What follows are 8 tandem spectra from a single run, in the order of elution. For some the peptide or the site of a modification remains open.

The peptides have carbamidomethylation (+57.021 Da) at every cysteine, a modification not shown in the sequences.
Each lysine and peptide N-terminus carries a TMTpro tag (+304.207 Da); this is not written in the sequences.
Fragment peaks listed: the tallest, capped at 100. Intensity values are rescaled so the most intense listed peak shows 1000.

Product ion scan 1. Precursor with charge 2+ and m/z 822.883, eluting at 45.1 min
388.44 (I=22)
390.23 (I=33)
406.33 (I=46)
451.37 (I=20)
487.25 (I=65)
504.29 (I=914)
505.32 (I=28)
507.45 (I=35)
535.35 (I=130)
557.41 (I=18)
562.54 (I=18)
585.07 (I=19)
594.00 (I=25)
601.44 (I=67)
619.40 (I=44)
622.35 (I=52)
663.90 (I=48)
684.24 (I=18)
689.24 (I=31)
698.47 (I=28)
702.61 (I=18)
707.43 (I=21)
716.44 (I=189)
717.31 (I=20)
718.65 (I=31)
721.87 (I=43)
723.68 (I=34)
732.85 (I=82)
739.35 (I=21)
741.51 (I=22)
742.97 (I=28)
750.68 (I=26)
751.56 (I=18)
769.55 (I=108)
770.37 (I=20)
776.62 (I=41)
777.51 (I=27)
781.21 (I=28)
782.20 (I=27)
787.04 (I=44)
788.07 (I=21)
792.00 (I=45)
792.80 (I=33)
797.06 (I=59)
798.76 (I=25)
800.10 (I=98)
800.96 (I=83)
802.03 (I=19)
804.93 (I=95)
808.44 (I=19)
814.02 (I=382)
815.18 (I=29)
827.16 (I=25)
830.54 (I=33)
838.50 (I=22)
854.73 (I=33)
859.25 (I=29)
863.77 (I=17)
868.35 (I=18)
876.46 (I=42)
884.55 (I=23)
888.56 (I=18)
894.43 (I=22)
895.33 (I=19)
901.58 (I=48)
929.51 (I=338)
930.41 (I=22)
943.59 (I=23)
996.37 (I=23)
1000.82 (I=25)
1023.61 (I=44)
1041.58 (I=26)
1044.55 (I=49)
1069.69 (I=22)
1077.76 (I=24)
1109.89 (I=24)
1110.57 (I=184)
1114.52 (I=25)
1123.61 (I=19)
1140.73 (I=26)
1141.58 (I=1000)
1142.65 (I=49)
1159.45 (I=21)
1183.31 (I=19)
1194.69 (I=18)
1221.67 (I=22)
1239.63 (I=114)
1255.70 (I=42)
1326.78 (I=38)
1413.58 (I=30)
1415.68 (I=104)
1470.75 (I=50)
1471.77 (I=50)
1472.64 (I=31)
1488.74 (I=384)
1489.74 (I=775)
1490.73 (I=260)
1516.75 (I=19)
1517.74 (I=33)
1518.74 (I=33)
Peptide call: TESFCPN[Deamidated]NASGR (0.95)
Mods: deamidation on N7; Calculated monoisotopic mass: 1643.7534 Da
Fragment annotation:
  390.23 y(4)
  406.33 b(1)
  504.29 y(5)
  505.32 y(5) iso1
  507.45 a(2)
  535.35 b(2)
  601.44 y(6)-H2O
  619.40 y(6)
  622.35 b(3)
  698.47 y(7)-H2O
  716.44 y(7)
  717.31 y(7) iso1
  741.51 a(4)
  769.55 b(4)
  770.37 b(4) iso1
  814.02 parent-H2O²⁺
  876.46 y(8)
  901.58 a(5)
  929.51 b(5)
  930.41 b(5) iso1
  1023.61 y(9)
  1110.57 y(10)
  1123.61 b(7)-H2O
  1141.58 b(7)
  1142.65 b(7) iso1
  1221.67 y(11)-H2O
  1239.63 y(11)
  1255.70 b(8)
  1326.78 b(9)
  1470.75 b(11)
  1471.77 b(11) iso1

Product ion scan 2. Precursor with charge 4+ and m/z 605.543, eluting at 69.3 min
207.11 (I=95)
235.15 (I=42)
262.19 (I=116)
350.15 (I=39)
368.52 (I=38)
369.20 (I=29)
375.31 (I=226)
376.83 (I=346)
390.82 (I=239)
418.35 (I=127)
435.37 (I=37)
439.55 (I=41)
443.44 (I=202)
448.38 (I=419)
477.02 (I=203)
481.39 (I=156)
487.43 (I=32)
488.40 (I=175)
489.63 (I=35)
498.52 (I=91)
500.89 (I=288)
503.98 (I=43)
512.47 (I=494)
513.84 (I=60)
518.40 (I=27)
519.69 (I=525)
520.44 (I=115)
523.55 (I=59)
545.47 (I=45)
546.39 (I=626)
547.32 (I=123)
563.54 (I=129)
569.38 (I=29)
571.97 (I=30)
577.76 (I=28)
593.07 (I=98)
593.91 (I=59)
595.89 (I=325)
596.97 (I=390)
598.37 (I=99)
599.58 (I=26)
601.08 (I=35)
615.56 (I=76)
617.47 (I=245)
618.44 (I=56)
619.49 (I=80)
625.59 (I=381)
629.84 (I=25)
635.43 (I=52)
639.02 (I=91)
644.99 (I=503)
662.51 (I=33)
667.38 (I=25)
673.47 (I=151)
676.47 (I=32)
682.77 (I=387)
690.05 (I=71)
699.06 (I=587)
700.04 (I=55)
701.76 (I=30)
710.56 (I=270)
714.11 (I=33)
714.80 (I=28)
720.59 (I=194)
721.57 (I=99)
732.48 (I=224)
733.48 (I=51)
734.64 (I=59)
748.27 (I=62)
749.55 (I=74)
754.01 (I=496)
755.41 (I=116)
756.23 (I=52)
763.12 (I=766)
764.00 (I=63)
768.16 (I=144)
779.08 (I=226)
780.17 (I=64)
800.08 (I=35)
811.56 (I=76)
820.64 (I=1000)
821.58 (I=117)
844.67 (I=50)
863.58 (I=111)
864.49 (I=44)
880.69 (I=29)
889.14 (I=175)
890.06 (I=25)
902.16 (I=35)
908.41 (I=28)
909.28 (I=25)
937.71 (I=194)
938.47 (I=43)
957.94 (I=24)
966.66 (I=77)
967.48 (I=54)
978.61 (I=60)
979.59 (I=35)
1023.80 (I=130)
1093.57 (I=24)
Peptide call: unassigned

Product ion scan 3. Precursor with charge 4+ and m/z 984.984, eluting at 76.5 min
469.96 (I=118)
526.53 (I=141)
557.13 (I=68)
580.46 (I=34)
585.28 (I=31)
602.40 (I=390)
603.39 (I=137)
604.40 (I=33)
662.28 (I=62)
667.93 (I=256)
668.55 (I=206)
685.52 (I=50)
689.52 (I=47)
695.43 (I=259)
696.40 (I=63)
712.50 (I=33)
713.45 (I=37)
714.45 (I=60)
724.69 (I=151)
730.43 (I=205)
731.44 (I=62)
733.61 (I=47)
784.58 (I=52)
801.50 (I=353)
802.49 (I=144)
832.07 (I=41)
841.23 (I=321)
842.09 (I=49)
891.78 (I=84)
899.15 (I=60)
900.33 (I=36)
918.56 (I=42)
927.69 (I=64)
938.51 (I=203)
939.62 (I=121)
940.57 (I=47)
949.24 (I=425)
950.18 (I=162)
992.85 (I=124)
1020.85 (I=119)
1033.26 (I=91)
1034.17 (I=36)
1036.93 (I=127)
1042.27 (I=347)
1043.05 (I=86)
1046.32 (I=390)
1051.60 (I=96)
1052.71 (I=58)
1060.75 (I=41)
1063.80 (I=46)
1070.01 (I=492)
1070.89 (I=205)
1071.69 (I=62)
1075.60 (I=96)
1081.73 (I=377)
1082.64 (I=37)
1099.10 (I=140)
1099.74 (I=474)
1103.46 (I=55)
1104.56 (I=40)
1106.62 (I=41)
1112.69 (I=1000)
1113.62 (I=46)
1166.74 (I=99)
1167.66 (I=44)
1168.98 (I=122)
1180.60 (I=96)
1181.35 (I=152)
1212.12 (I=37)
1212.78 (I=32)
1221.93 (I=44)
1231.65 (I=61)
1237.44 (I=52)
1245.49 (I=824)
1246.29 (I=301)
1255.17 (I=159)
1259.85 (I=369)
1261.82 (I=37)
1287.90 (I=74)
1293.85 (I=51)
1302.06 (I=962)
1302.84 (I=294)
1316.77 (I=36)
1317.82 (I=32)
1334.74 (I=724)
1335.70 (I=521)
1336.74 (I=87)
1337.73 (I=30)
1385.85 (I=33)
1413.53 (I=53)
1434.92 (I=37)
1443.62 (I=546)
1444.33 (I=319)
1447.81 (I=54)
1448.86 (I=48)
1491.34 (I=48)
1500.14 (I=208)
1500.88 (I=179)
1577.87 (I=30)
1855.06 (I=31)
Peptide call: QFN[Deamidated]NFRPCPTITDSVGGYELPADLHAQPAMQR isolated at M+1 (0.80)
Fragment annotation:
  469.96 y(8)²⁺
  526.53 y(9)²⁺
  580.46 b(2)
  602.40 y(5)
  603.39 y(5) iso1
  667.93 y(12)²⁺
  685.52 b(8)²⁺
  695.43 b(3)
  696.40 b(3) iso1
  712.50 y(6)-H2O
  724.69 y(13)²⁺
  730.43 y(6)
  731.44 y(6) iso1
  801.50 y(7)
  802.49 y(7) iso1
  841.23 b(11)²⁺
  891.78 b(12)²⁺
  899.15 y(16)²⁺
  918.56 y(17)-H2O²⁺
  927.69 y(17)²⁺
  938.51 y(8)
  939.62 y(8) iso1
  949.24 b(13)²⁺
  992.85 b(14)²⁺
  1020.85 y(19)²⁺
  1033.26 b(15)-H2O²⁺
  1042.27 b(15)²⁺
  1046.32 b(25)³⁺
  1051.60 y(9)
  1052.71 y(9) iso1
  1099.10 b(17)²⁺
  1112.69 b(6)
  1113.62 b(6) iso1
  1166.74 y(10)
  1167.66 y(10) iso1
  1180.60 b(18)²⁺
  1245.49 b(19)²⁺
  1302.06 b(20)²⁺
  1316.77 y(12)-H2O
  1317.82 y(12)-H2O iso1
  1334.74 y(12)
  1335.70 y(12) iso1
  1385.85 b(22)²⁺
  1443.62 b(23)²⁺
  1447.81 y(13)
  1500.14 b(24)²⁺

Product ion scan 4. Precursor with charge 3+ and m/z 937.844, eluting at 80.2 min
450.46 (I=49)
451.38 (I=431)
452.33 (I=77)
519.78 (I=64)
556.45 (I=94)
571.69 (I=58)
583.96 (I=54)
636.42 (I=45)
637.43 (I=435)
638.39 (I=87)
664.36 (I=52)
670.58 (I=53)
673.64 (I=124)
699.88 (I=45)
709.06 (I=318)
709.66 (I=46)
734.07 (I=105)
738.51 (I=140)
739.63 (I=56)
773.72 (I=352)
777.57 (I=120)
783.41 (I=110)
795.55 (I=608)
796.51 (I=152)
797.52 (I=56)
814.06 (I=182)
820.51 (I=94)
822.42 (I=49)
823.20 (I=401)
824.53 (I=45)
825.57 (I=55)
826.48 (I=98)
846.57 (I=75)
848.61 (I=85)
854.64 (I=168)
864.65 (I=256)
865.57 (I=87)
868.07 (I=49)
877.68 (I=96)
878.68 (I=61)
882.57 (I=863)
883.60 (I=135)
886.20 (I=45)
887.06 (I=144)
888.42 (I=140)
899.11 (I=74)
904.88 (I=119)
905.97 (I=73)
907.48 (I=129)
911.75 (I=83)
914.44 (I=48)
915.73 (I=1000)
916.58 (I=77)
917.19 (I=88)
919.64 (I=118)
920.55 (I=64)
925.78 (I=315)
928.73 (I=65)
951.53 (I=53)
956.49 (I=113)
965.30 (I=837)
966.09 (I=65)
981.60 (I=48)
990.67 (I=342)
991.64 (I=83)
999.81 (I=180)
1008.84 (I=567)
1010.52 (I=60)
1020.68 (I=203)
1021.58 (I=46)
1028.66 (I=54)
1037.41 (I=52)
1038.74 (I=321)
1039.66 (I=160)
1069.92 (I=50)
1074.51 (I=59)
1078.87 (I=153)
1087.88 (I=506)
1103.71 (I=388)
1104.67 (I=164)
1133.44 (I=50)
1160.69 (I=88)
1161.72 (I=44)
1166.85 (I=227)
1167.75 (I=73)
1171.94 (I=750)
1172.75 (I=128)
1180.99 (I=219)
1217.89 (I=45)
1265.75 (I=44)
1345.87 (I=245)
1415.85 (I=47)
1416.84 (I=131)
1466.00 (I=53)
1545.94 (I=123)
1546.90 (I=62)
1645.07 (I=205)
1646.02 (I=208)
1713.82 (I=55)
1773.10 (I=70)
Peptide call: EVGTEGILGGQAEVQGVSGTWK isolated at M+1 (0.99)
Mods: only the fixed ones; Calculated monoisotopic mass: 2809.5107 Da
Fragment annotation:
  451.38 y(1)
  452.33 y(1) iso1
  583.96 y(8)²⁺
  637.43 y(2)
  638.39 y(2) iso1
  673.64 b(11)²⁺
  709.06 b(12)²⁺
  738.51 y(3)
  739.63 y(3) iso1
  773.72 b(13)²⁺
  777.57 y(4)-H2O
  795.55 y(4)
  796.51 y(4) iso1
  814.06 b(14)-H2O²⁺
  820.51 b(5)
  823.20 b(14)²⁺
  854.64 y(14)²⁺
  864.65 y(5)-H2O
  877.68 b(6)
  878.68 b(6) iso1
  882.57 y(5)
  883.60 y(5) iso1
  887.06 b(15)²⁺
  915.73 b(16)²⁺
  965.30 b(17)²⁺
  981.60 y(6)
  990.67 b(7)
  991.64 b(7) iso1
  999.81 b(18)-H2O²⁺
  1008.84 b(18)²⁺
  1020.68 y(7)-H2O
  1021.58 y(7)-H2O iso1
  1038.74 y(7)
  1039.66 y(7) iso1
  1078.87 b(20)-H2O²⁺
  1087.88 b(20)²⁺
  1103.71 b(8)
  1104.67 b(8) iso1
  1160.69 b(9)
  1161.72 b(9) iso1
  1166.85 y(8)
  1167.75 y(8) iso1
  1171.94 b(21)-H2O²⁺
  1180.99 b(21)²⁺
  1217.89 b(10)
  1265.75 y(9)
  1345.87 b(11)
  1416.84 b(12)
  1466.00 y(11)
  1545.94 b(13)
  1546.90 b(13) iso1
  1645.07 b(14)
  1646.02 b(14) iso1
  1773.10 b(15)

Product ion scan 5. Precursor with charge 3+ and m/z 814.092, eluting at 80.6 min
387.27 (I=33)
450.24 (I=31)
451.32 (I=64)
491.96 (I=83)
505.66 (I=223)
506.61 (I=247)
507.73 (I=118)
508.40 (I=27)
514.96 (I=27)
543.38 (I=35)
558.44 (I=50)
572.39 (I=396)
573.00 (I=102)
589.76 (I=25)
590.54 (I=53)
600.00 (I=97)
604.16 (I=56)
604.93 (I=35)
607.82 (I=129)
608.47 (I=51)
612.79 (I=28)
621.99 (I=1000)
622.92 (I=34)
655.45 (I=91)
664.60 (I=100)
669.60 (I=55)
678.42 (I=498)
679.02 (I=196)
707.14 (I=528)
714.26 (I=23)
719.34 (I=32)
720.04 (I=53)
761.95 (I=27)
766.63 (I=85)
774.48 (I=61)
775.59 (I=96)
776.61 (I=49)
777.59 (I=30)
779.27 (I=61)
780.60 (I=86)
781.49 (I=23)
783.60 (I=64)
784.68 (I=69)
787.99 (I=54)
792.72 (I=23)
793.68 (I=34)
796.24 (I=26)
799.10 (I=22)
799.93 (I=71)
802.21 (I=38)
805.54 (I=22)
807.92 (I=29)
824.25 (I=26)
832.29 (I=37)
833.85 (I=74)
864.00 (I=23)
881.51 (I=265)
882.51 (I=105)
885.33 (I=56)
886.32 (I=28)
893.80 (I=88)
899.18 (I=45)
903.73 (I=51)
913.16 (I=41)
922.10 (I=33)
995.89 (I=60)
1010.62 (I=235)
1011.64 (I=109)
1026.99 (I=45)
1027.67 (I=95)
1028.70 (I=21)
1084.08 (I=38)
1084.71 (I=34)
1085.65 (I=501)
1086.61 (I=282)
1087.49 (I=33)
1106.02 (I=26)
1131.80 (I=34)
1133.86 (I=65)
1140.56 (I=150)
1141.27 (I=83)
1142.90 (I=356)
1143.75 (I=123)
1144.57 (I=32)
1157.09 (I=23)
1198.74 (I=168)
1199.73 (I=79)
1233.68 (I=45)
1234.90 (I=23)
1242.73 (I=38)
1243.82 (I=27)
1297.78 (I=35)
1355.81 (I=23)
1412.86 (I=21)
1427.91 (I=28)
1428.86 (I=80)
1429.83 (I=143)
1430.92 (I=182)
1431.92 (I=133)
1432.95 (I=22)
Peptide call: ALTGHDDEVIGFED[Dehydrated]GFK (0.55) / ALTGHDDEVIGFE[Dehydrated]DGFK (0.35)
Same sequence; the site is what is uncertain.
Fragment annotation, assuming the first:
  451.32 y(1)
  572.39 b(8)²⁺
  590.54 b(3)
  600.00 y(8)²⁺
  621.99 b(9)²⁺
  655.45 y(3)
  678.42 b(10)²⁺
  707.14 b(11)²⁺
  766.63 b(5)-H2O
  780.60 b(12)²⁺
  784.68 b(5)
  881.51 y(5)
  882.51 y(5) iso1
  893.80 b(14)²⁺
  922.10 b(15)²⁺
  1010.62 y(6)-H2O
  1011.64 y(6)-H2O iso1
  1085.65 y(7)
  1086.61 y(7) iso1
  1198.74 y(8)
  1199.73 y(8) iso1
  1242.73 b(9)
  1243.82 b(9) iso1
  1297.78 y(9)
  1355.81 b(10)
  1412.86 b(11)

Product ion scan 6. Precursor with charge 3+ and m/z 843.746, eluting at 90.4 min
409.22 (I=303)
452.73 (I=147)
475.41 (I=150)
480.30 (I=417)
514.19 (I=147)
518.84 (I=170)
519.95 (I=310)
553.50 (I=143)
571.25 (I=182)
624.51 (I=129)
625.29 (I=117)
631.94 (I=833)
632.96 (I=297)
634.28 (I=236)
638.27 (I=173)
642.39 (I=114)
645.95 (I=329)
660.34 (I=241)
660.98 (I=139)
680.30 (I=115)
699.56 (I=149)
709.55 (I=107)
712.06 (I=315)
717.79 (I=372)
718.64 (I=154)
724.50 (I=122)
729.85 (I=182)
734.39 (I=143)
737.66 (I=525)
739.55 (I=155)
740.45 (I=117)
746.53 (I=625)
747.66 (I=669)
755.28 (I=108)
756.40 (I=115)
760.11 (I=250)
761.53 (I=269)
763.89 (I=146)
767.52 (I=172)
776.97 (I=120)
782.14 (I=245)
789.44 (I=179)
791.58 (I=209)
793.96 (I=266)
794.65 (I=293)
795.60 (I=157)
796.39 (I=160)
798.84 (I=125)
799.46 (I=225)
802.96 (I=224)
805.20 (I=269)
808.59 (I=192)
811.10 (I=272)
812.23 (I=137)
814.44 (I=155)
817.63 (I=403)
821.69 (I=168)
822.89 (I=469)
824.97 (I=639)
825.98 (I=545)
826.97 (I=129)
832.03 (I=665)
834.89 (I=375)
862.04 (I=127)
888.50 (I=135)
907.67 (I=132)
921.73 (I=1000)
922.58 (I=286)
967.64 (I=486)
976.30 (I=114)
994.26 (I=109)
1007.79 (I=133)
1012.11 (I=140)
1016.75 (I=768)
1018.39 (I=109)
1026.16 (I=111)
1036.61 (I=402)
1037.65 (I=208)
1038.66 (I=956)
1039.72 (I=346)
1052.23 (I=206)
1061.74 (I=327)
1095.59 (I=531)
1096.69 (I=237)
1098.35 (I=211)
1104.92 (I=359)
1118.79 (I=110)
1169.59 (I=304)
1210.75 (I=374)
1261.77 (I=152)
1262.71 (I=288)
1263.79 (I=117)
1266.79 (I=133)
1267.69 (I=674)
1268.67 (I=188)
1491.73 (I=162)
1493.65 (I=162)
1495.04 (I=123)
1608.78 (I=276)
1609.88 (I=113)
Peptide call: WFESLAGN[Deamidated]GPEDPSGTVASFR (0.98)
Mods: deamidation on N8; Calculated monoisotopic mass: 2528.2144 Da
Fragment annotation:
  409.22 y(3)
  480.30 y(4)
  518.84 y(10)²⁺
  631.94 y(12)²⁺
  660.34 y(13)²⁺
  717.79 y(14)²⁺
  737.66 y(7) or y(15)-H2O²⁺
  739.55 a(3)
  746.53 y(15)²⁺
  747.66 b(11)²⁺
  767.52 b(3)
  782.14 y(16)²⁺
  805.20 b(12)²⁺
  921.73 y(9)
  922.58 y(9) iso1
  967.64 b(5)
  976.30 b(16)²⁺
  1016.75 b(17)-H2O²⁺
  1036.61 y(10)
  1037.65 y(10) iso1
  1038.66 b(6)
  1039.72 b(6) iso1
  1052.23 b(18)-H2O²⁺
  1095.59 b(7) or b(19)-H2O²⁺
  1104.92 b(19)²⁺
  1210.75 b(8)
  1262.71 y(12)
  1263.79 y(12) iso1
  1267.69 b(9)
  1268.67 b(9) iso1
  1491.73 y(15)
  1608.78 b(12)
  1609.88 b(12) iso1

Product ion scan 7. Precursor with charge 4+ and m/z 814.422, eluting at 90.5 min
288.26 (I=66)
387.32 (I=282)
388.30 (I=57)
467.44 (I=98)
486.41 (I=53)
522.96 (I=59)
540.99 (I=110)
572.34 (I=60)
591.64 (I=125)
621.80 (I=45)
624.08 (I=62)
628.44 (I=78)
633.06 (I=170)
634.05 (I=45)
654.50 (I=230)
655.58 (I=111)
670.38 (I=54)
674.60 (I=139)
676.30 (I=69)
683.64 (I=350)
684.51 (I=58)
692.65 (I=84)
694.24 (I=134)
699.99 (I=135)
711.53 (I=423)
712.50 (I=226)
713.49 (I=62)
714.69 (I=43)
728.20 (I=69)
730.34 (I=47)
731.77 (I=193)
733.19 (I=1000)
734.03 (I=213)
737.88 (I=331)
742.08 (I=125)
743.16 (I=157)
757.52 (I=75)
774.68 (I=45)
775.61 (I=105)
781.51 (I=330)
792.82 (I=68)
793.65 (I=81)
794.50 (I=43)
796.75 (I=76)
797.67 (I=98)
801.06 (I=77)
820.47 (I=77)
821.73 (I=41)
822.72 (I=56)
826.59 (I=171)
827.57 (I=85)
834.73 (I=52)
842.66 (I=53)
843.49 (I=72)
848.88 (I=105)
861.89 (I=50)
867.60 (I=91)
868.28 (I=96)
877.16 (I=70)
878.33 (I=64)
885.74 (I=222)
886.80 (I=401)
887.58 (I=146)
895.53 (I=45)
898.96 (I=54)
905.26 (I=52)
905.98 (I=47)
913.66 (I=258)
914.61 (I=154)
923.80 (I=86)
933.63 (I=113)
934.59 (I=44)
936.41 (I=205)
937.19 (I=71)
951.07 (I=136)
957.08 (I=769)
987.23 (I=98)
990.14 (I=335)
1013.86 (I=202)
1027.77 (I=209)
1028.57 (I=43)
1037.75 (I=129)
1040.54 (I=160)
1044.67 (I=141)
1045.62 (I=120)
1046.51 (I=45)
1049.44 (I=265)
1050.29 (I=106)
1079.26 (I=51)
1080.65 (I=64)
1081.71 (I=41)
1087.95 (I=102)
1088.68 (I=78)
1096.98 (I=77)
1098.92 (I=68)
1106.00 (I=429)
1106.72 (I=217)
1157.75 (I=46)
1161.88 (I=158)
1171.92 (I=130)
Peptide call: GGATGN[Deamidated]GLFTTTVEGTGQAAIMSDGPAVVLR isolated at M+1 (0.90)
Mods: deamidation on N6; Calculated monoisotopic mass: 3252.6621 Da
Fragment annotation:
  288.26 y(2)
  387.32 y(3)
  388.30 y(3) iso1
  486.41 y(4)
  654.50 y(6)
  655.58 y(6) iso1
  711.53 y(7)
  712.50 y(7) iso1
  743.16 y(15)²⁺
  793.65 y(16)²⁺
  820.47 b(7)
  826.59 y(8)
  827.57 y(8) iso1
  885.74 b(16)²⁺
  886.80 y(18)²⁺
  895.53 y(9)-H2O
  913.66 y(9)
  914.61 y(9) iso1
  933.63 b(8)
  934.59 b(8) iso1
  1013.86 b(19)²⁺
  1044.67 y(10)
  1049.44 b(20)²⁺
  1080.65 b(9)
  1081.71 b(9) iso1
  1087.95 y(22)²⁺
  1106.00 b(21)²⁺
  1157.75 y(11)

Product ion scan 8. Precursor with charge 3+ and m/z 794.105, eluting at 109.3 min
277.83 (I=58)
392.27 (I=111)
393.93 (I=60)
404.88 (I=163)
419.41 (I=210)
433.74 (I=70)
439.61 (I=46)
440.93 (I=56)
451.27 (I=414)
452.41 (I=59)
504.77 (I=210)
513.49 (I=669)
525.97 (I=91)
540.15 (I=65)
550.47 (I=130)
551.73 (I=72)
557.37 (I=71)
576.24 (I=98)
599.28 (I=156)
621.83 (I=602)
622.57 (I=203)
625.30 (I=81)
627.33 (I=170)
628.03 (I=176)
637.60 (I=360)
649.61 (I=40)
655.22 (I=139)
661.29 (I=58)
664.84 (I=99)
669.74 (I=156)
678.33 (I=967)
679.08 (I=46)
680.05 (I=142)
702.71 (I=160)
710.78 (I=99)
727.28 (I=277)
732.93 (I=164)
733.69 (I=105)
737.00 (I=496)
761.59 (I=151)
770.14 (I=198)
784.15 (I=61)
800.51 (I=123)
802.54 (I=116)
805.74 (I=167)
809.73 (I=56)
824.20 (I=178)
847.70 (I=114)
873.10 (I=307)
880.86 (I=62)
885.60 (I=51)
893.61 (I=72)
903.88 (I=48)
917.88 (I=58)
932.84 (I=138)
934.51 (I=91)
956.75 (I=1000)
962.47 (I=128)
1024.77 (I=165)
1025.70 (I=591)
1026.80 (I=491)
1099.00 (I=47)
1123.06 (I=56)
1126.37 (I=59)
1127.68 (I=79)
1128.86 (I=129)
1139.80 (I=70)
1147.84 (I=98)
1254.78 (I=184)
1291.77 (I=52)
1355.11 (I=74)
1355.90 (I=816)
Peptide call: NPQTGDPIN[Deamidated]IPAGYSVK (0.90)
Mods: deamidation on N9; Calculated monoisotopic mass: 2379.2931 Da
Fragment annotation:
  419.41 b(1)
  451.27 y(1)
  452.41 y(1) iso1
  513.49 y(7)²⁺
  550.47 y(2)
  621.83 b(9)²⁺
  627.33 y(9)²⁺ or b(3)-NH3
  637.60 y(3)
  669.74 b(10)-H2O²⁺
  678.33 b(10)²⁺
  727.28 b(11)²⁺
  800.51 y(4)
  802.54 b(5)
  809.73 y(13)-H2O²⁺
  956.75 b(16)-H2O²⁺
  1025.70 y(7)
  1026.80 y(7) iso1
  1127.68 b(8)
  1355.90 b(10)

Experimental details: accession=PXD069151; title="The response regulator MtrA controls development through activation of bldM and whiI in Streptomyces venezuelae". The biological source of the sample is Streptomyces venezuelae. The study asks how the response regulator MtrA controls development in Streptomyces venezuelae, whose deletion mutant is bald on R2YE but sporulates on MYM agar. Wild-type and mtrA deletion strains were grown on MYM or R2YE (without glucose) agar and compared by TMT-multiplexed proteomics. Mycelium from 5-day agar colonies lysed (SDS, French press, boiling), methanol/chloroform precipitated, trypsin digested, TMT16plex (12 channels) labelled, pooled, high-pH reversed-phase fractionated, analysed on Orbitrap Eclipse with RTS. Experimental condition: strain: NRRL B-65442; material: mycelium from agar colonies; time: 5 days; mixed channels: wild type and mtrA deletion, each on MYM agar and R2YE agar; genome: NZ_CP018074.1. The protein sample was treated with trypsin for digestion. Mass spectrometer Orbitrap Eclipse, fragmentation CID. Fragment m/z values are accurate only to about 0.5.